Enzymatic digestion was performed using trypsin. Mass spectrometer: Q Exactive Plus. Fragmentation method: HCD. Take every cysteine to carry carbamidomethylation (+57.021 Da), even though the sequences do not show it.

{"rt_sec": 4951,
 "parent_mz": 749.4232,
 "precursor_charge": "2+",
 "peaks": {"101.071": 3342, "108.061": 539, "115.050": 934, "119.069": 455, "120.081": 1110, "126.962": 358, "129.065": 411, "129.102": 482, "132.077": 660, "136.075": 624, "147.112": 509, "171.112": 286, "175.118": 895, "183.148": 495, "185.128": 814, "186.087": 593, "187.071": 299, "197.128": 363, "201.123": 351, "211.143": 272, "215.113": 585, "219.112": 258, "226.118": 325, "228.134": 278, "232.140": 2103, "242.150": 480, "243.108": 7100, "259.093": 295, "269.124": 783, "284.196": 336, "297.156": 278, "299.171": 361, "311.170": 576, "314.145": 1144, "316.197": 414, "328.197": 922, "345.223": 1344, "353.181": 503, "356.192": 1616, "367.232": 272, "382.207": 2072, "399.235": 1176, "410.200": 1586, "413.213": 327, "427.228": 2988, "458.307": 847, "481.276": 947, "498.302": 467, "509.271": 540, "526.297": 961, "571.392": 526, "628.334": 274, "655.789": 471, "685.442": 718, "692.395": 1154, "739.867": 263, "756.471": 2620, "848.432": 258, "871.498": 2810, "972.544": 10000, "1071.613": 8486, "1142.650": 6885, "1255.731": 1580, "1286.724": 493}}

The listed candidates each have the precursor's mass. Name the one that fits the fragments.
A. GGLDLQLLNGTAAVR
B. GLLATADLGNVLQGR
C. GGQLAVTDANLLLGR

Pick C, GGQLAVTDANLLLGR. In terms of matched b and y ions, the counts are 5 for A, 4 for B and 17 for C.

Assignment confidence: firm, 99%
Peak labels: 175.118 y1 +R, 232.140 y2 +G, 345.223 y3 +L, 458.307 y4 +L, 571.392 y5 +L, 756.471 y7 +AN, 871.498 y8 +D, 972.544 y9 +T, 1071.613 y10 +V, 1142.650 y11 +A, 1255.731 y12 +L, 692.395 y13++ +Q, 115.050 b2 +GG, 243.108 b3 +Q, 356.192 b4 +L, 427.228 b5 +A, 526.297 b6 +V, 328.197 y3-NH3, 410.200 b5-NH3, 509.271 b6-NH3, 215.113 a3, 399.235 a5, 498.302 a6, 171.112 internal AV, 185.128 internal LA, 186.087 internal GQ, 187.071 internal DA, 201.123 internal VT, 228.134 internal NL, 242.150 internal QL, 284.196 internal LAV, 299.171 internal GQL, 101.071 Q immonium